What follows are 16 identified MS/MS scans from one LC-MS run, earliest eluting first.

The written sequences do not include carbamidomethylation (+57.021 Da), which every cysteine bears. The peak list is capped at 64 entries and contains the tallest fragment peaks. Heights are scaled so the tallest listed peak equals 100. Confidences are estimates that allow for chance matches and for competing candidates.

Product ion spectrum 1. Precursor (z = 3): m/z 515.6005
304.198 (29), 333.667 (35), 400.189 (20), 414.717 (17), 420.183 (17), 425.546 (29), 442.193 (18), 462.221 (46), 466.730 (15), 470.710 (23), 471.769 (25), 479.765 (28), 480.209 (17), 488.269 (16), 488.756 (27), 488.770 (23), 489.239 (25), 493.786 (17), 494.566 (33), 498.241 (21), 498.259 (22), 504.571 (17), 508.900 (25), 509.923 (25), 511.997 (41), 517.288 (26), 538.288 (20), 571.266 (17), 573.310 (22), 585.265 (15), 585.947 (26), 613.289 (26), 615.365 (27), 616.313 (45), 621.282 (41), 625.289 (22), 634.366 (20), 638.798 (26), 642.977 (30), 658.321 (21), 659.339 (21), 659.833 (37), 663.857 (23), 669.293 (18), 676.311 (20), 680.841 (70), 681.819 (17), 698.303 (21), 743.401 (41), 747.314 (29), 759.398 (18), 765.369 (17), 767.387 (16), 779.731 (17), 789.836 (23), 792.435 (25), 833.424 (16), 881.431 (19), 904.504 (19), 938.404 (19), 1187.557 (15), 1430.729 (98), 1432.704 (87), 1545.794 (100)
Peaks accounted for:
743.40	y6
471.77	y8^2
616.31	y11^2
680.84	y12^2
509.92	p-17^3
Peptide call: LAESDSKAEPQTIR
How sure: 0.90
Alternatives: -
Intensity explained: 12%

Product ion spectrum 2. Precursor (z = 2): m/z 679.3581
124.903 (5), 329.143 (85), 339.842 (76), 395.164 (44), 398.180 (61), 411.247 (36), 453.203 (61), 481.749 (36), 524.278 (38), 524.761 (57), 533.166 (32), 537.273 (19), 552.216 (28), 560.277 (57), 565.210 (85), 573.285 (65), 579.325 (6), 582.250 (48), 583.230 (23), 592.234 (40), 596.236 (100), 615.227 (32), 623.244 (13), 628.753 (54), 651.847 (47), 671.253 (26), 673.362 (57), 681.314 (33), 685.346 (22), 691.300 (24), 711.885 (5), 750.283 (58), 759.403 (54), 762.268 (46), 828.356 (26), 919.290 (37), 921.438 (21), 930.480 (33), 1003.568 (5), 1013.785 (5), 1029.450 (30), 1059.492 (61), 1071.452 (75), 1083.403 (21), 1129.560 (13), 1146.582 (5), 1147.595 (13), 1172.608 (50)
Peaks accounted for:
560.28	y4
673.36	y5
930.48	y7
1059.49	y8
1172.61	y9
685.35	b6
Peptide call: GKLEEQIEQQR
How sure: 0.90
Alternatives: -
Intensity explained: 15%

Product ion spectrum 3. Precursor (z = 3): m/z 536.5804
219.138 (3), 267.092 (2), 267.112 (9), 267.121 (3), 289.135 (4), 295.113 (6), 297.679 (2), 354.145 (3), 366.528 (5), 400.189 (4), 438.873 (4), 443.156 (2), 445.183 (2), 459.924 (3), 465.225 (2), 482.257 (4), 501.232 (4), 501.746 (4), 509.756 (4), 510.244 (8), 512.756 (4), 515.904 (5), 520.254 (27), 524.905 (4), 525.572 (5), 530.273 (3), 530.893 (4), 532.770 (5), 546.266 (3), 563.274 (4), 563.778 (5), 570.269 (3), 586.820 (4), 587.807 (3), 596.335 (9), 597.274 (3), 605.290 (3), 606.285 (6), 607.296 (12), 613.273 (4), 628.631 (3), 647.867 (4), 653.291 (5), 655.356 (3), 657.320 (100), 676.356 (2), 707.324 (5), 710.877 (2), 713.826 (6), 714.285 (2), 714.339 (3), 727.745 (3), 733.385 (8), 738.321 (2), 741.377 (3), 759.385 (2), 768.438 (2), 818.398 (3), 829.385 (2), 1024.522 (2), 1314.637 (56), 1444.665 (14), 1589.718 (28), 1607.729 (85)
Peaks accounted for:
605.29	y5
733.39	y6
1024.52	y8
512.76	y8^2
563.27	y9^2
657.32	y11^2
1444.67	y12
295.11	b2
713.83	y12-18^2
714.34	y12-17^2
267.11	a2
1607.73	p
563.78	y9^2 isotope
Peptide call: YMTSTQYKVDSER
How sure: 0.99
Alternatives: -
Intensity explained: 46%

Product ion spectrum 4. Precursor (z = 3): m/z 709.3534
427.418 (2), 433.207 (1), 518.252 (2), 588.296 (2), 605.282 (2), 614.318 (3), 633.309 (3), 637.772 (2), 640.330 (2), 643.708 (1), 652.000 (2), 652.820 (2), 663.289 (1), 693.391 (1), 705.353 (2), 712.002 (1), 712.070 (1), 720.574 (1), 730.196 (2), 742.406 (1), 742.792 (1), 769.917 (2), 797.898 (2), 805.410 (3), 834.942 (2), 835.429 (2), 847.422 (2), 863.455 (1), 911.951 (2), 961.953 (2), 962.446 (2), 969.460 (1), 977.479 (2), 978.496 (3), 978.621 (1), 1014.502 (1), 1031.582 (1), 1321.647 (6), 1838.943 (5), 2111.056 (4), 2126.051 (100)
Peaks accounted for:
433.21	y4
633.31	y6
805.41	y8
1031.58	y10
769.92	y15^2
1838.94	y18
977.48	y19^2
1321.65	b13
797.90	b16^2
847.42	b17^2
961.95	b19^2
640.33	y12-17^2
652.82	b13-17^2
2126.05	p
962.45	b19^2 isotope
Peptide call: TADGNEGGKHQLITATVNDGK
How sure: 0.90
Alternatives: -
Intensity explained: 74%

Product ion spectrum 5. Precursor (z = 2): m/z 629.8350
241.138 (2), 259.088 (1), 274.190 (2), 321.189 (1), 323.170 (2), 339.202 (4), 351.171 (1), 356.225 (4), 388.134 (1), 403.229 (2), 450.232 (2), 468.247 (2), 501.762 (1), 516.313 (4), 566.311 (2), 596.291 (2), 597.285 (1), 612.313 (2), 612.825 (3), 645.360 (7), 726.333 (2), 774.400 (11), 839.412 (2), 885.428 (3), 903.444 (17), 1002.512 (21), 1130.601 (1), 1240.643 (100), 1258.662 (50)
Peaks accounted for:
274.19	y2
403.23	y3
516.31	y4
645.36	y5
774.40	y6
903.44	y7
1002.51	y8
501.76	y8^2
1130.60	y9
356.23	b3
885.43	y7-18
339.20	b3-17
468.25	b4-17
597.29	b5-17
726.33	b6-17
839.41	b7-17
1258.66	p
388.13	internal EEE
Peptide call: QKVEEEIEVR
How sure: 0.99
Alternatives: -
Intensity explained: 53%

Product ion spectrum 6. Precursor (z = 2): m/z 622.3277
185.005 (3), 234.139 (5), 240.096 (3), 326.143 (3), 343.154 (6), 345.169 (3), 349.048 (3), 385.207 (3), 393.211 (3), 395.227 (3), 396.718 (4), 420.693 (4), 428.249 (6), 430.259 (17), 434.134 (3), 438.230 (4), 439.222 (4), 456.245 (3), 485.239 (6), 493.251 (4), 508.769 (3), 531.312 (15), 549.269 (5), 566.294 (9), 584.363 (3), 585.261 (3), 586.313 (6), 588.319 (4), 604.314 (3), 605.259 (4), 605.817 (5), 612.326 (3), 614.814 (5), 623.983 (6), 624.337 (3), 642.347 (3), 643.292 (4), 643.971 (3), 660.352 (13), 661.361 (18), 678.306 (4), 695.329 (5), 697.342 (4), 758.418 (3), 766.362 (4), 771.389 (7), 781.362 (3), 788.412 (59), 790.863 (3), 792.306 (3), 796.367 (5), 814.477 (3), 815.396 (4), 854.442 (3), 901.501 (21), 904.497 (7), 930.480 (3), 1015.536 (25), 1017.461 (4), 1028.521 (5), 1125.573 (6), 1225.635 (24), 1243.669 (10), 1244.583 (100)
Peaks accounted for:
430.26	y4
531.31	y5
660.35	y6
788.41	y7
901.50	y8
1015.54	y9
456.25	b4
642.35	y6-18
771.39	y7-17
438.23	b4-18
439.22	b4-17
566.29	b5-18
695.33	b6-18
428.25	a4
385.21	internal TPVS
Peptide call: EVNIQETPVSK
How sure: 0.99
Alternatives: -
Intensity explained: 37%

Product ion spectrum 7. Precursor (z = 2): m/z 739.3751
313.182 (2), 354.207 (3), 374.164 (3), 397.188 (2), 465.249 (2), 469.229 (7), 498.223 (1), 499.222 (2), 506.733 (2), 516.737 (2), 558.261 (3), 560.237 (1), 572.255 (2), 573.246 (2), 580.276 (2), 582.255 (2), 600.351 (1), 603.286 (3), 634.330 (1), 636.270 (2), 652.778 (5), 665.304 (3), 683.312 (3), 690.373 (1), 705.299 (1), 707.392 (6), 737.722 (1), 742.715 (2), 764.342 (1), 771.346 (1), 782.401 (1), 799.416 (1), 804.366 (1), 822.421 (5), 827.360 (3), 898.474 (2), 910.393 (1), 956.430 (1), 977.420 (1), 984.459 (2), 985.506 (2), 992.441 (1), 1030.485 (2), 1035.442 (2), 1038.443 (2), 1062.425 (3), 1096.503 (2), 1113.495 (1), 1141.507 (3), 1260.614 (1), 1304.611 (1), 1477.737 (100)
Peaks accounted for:
707.39	y6
354.21	y6^2
822.42	y7
469.23	y8^2
313.18	b3
771.35	b7
984.46	b9
690.37	y6-17
1035.44	y9-17
1260.61	y11-18
1477.74	p
Peptide call: AQLLDDDGRGYVR
How sure: 0.90
Alternatives: -
Intensity explained: 62%

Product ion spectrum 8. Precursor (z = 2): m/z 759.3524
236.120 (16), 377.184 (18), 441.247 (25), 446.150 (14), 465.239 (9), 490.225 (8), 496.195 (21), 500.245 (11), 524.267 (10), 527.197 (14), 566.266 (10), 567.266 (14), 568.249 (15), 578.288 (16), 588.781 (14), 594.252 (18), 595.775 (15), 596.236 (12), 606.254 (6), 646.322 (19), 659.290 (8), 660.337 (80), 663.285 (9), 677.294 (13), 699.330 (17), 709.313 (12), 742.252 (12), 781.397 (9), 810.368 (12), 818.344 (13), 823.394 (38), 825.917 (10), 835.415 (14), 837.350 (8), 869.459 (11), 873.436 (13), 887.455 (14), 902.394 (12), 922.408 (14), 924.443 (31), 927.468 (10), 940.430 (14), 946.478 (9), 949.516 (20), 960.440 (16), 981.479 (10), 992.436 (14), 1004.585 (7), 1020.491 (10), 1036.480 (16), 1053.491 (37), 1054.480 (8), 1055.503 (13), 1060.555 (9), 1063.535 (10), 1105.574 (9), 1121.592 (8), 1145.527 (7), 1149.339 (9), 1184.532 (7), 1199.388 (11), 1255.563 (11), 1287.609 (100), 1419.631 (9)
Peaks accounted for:
660.34	y6
823.39	y7
924.44	y8
1053.49	y9
1184.53	y10
1255.56	y11
594.25	b5
677.29	b6-18
566.27	a5
Peptide call: VYAMETYPSEATR
How sure: 0.99
Alternatives: -
Intensity explained: 24%

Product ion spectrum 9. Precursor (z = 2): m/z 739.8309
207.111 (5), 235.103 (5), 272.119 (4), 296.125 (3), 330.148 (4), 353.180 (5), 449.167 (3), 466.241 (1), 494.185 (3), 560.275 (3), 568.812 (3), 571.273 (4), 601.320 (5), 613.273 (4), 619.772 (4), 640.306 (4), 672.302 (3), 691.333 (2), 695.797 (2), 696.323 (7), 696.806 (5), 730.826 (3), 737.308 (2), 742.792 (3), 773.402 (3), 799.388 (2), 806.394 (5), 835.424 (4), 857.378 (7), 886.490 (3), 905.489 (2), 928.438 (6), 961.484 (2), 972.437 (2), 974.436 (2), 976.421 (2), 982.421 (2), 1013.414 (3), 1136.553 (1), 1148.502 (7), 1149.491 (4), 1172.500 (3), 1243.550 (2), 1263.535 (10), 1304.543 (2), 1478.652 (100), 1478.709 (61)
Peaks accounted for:
466.24	y4
857.38	y7
1148.50	y10
1263.54	y11
696.32	y12^2
737.31	b7
1013.41	b9
1304.54	b12
730.83	p-18^2
1478.65	p
Peptide call: SKDGYADFESFGR
How sure: 0.90
Alternatives: -
Intensity explained: 44%

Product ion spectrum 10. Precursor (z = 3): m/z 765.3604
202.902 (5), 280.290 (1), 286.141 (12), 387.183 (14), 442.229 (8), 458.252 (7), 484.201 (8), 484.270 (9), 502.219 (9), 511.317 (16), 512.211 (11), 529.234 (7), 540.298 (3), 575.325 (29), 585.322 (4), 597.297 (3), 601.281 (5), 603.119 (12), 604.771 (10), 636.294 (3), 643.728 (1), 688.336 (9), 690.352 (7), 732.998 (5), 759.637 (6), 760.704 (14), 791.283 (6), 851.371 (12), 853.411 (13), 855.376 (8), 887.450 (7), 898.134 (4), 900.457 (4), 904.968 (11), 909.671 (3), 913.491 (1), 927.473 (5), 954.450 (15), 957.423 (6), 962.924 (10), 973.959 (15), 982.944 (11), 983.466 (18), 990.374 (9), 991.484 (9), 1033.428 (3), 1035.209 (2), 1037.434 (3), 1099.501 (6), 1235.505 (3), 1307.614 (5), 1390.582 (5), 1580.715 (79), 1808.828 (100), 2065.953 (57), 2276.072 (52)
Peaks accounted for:
575.33	y5
690.35	y6
853.41	y7
604.77	y10^2
1307.61	y11
1580.72	y14
855.38	y15^2
1808.83	y16
954.45	y17^2
982.94	y18^2
2065.95	y19
387.18	b4
585.32	b6
973.96	y18-18^2
851.37	b16-18^2
286.14	internal VEG
Peptide call: VETGVVEGDTVSMHYDPM[+15.9949]IAK
How sure: 0.99
Alternatives: -
Intensity explained: 56%

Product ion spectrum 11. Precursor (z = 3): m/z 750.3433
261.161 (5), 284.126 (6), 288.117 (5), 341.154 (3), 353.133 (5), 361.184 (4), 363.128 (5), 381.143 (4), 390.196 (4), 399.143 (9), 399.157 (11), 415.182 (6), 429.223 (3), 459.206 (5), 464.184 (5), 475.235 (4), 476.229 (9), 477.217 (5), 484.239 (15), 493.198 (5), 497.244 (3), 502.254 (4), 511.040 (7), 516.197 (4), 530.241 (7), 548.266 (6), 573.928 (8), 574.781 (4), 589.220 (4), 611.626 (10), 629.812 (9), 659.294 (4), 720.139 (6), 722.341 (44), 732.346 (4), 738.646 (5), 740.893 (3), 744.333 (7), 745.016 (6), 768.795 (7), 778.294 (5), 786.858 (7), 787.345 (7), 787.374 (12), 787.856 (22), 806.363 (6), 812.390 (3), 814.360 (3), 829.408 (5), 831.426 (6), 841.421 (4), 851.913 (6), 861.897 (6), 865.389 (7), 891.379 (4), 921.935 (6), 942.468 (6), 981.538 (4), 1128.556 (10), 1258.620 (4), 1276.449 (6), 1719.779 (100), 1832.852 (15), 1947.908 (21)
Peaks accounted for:
361.18	y3
475.24	y4
829.41	y7
1128.56	y10
722.34	y13^2
786.86	y14^2
1719.78	y15
1832.85	y16
1947.91	y17
530.24	b5
806.36	b7
812.39	y7-17
284.13	b3-18
399.16	b4-18
659.29	b6-18
744.33	p-18^3
261.16	internal IF
288.12	internal ATD
Peptide call: EATDIFEGEEADLPKENGER
How sure: 0.90
Alternatives: -
Intensity explained: 48%

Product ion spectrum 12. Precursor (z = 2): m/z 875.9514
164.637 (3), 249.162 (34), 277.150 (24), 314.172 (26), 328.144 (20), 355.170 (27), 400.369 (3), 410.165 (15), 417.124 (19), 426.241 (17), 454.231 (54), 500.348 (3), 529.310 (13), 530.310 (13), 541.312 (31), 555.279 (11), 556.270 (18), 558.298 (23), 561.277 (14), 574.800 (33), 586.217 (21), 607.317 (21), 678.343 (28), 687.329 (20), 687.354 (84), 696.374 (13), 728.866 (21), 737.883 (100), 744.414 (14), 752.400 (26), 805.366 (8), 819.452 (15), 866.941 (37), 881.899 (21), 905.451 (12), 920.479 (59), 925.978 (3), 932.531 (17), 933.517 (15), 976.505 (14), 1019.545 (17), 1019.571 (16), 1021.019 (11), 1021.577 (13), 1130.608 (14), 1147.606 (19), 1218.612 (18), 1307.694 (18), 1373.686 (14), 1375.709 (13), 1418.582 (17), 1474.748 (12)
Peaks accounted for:
752.40	y7
920.48	y9
1019.55	y10
1147.61	y11
1373.69	y13
687.35	y13^2
1474.75	y14
737.88	y14^2
277.15	b2
607.32	y6-17
678.34	y13-18^2
728.87	y14-18^2
249.16	a2
866.94	p-18^2
454.23	internal PEQV
Peptide call: YITPEQVPAQYGGLSK
How sure: 0.90
Alternatives: -
Intensity explained: 49%

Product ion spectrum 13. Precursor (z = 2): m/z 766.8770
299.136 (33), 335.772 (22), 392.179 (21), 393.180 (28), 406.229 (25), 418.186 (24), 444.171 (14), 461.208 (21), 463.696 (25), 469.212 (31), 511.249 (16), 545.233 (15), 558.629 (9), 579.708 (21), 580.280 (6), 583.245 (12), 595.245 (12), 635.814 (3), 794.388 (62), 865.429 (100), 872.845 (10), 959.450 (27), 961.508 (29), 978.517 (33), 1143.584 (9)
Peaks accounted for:
406.23	y4
794.39	y8
865.43	y9
978.52	y10
392.18	b3
Peptide call: DIYYIASDSVTSAK
How sure: 0.90
Alternatives: -
Intensity explained: 40%

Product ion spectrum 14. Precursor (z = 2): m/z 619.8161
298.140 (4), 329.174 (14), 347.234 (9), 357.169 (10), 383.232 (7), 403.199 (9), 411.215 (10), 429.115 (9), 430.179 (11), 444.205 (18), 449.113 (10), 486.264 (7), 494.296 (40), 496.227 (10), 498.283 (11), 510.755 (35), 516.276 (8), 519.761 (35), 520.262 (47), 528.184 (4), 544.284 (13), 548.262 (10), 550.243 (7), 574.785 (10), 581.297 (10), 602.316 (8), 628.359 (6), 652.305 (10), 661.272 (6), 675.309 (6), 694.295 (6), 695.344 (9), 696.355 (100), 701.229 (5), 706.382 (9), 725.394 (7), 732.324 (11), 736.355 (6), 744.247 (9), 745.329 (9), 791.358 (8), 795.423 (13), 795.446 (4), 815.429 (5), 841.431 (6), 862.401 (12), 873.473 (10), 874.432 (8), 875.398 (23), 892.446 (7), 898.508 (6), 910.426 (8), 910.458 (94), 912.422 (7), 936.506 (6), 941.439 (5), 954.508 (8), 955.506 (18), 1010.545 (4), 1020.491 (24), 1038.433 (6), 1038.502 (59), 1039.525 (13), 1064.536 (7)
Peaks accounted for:
347.23	y3
494.30	y4
696.36	y6
795.42	y7
910.46	y8
1038.50	y9
519.76	y9^2
444.21	b4
745.33	b7
892.45	y8-18
1020.49	y9-18
510.76	y9-18^2
Peptide call: SLQDVSDFVTK
How sure: 0.99
Alternatives: -
Intensity explained: 48%

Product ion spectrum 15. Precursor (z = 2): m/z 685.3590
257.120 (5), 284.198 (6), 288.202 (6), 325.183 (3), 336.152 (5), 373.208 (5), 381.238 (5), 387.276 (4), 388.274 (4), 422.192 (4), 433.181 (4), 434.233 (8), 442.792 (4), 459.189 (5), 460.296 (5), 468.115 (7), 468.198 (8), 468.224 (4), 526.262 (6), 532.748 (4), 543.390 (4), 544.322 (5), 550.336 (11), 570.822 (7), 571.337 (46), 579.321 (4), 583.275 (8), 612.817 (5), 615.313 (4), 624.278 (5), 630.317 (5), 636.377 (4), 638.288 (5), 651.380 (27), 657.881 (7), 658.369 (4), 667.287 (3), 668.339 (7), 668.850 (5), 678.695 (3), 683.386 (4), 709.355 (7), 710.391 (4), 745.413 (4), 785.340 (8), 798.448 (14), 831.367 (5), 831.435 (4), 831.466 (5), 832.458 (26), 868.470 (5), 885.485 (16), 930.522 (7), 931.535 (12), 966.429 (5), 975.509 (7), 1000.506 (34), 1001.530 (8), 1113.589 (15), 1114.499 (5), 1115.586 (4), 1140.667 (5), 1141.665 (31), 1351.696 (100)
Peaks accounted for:
288.20	y2
550.34	y4
651.38	y5
798.45	y6
885.49	y7
1000.51	y8
1113.59	y9
257.12	b2
612.82	y10-17^2
336.15	internal SFT
Peptide call: QQLDSFTYVLR
How sure: 0.99
Alternatives: -
Intensity explained: 23%

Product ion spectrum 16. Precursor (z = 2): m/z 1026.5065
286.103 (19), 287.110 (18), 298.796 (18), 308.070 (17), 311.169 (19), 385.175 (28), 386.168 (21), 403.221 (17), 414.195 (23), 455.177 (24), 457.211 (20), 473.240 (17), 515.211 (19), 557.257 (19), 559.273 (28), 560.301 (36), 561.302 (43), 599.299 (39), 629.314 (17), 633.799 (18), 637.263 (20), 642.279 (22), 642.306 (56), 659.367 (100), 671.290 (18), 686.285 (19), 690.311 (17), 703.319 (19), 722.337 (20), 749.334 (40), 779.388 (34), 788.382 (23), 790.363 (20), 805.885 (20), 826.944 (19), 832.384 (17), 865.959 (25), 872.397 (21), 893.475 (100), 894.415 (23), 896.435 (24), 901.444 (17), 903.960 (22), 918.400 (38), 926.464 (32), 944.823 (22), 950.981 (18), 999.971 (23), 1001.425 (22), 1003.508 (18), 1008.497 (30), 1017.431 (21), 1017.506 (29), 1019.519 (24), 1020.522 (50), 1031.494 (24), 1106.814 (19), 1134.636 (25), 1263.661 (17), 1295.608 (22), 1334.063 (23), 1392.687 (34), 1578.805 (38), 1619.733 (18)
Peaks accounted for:
560.30	y6
659.37	y7
893.48	y9
1134.64	y11
1263.66	y12
1392.69	y13
1578.81	y15
918.40	b9
1031.49	b10
1003.51	y10-18
865.96	y17-18^2
286.10	b3-18
385.18	b4-18
642.31	b7-18
1017.51	p-18^2
Peptide call: DTSVASVEELQSFVGGADIK
How sure: 0.90
Alternatives: -
Intensity explained: 34%

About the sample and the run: Source organism: Nicotiana benthamiana. Sample details: material: leaf; treatment: TurboID-EYFP-p14 (bait); extract: streptavidin enrichment of biotinylated proteins; dose: 200 µM biotin; time: 40 h post-infiltration plus 6 h biotin; method: timsTOF Pro 2, DDA. Enzyme used for proteolysis: trypsin.